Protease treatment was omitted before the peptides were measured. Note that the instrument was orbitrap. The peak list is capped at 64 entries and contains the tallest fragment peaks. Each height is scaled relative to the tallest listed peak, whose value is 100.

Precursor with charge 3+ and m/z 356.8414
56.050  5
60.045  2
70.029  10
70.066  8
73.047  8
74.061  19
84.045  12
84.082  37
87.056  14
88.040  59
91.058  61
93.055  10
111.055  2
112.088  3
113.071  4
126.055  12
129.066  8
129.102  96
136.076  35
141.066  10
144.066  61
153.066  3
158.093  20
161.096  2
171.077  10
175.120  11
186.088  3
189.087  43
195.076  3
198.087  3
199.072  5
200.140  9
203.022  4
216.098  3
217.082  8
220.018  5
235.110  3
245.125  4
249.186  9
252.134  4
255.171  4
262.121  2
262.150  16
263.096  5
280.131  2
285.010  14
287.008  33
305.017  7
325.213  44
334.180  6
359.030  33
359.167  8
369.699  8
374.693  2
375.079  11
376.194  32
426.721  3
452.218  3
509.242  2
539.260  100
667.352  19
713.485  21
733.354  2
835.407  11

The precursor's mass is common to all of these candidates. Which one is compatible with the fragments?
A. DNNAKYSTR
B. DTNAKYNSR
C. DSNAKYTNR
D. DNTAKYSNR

Answer: B (DTNAKYNSR). b and y ions that find a matching peak: 1 for A, 9 for B, 1 for C and 6 for D.

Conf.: secure
Peaks accounted for:
| m/z | ion |
|---|---|
| 539.260 | y4 |
| 88.040 | a1 |
| 189.087 | a2 |
| 84.082 | imm. K-17 |
| 136.076 | imm. Y |
| 376.194 | y3 |
| 158.093 | y1-17 |
| 74.061 | imm. T |
| 667.352 | y5 |
| 262.150 | y2 |
| 87.056 | imm. N |
| 175.120 | y1 |
| 835.407 | y7-17 |
| 369.699 | y6^2+ |
| 217.082 | b2 |
| 359.167 | y3-17 |
| 334.180 | y5^2+ |
| 199.072 | b2-18 |
| 245.125 | y2-17 |
| 112.088 | imm. R-17 |
| 426.721 | y7^2+ |
| 60.045 | imm. S |